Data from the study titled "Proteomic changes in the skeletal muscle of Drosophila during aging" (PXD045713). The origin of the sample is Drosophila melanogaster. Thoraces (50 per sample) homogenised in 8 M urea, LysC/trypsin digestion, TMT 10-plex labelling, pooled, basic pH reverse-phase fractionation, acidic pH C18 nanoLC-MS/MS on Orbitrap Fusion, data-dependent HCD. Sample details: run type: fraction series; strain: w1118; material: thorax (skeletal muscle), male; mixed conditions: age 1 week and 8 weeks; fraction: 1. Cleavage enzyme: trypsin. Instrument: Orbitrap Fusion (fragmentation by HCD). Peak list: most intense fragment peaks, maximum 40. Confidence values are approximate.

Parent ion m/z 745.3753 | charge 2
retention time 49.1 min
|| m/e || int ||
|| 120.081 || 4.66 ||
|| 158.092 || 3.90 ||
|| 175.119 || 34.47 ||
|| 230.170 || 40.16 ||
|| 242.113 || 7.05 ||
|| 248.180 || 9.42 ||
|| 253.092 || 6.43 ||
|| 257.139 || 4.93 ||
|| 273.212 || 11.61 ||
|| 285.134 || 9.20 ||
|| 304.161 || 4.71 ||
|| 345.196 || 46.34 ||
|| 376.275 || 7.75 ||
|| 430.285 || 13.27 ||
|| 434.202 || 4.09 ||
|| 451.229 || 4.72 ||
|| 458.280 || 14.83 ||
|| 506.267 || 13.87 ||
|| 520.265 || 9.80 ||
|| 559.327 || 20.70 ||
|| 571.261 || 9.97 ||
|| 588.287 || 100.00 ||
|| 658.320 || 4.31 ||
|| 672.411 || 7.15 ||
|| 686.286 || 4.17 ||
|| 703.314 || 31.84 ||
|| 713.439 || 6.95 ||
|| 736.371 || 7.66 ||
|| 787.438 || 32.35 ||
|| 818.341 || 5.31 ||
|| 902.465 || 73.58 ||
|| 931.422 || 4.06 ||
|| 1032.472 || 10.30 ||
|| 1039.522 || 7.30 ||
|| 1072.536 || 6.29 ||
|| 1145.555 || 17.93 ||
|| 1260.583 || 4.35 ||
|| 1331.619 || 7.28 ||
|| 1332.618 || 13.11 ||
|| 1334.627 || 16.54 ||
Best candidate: [TMT6plex]-DITLDDHFER
Conf.: very high, 99%
Modified residues: a TMT 6/10/11-plex tag on the N-terminus
Chemical formula: C62[13C]4H101N16[15N]O22
Theoretical neutral mass: 1488.7412 Da
Explained intensity: 84%
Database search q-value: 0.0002
From protein: MMS19 nucleotide excision repair protein (Mms19, Q95U54)
Residues whose order the peaks leave open: none
Explained peaks: 175.119 = y(1)+, 304.161 = y(2)+, 451.229 = y(3)+, 588.287 = y(4)+, 703.314 = y(5)+, 818.341 = y(6)+, 931.422 = y(7)+, 1032.472 = y(8)+, 1145.555 = y(9)+, 345.196 = b(1)+, 458.280 = b(2)+, 559.327 = b(3)+, 672.411 = b(4)+, 787.438 = b(5)+, 902.465 = b(6)+, 1039.522 = b(7)+, 520.265 = b(7)++, 658.320 = b(9)++, 158.092 = y(1)-NH3+, 434.202 = y(3)-NH3+, 571.261 = y(4)-NH3+, 686.286 = y(5)-NH3+, 430.285 = a(2)+, 736.371 = precursor-H2O++, 253.092 = int. DH, 257.139 = int. HF-CO, 285.134 = int. HF, 120.081 = immonium F, 230.170 = cleaved tag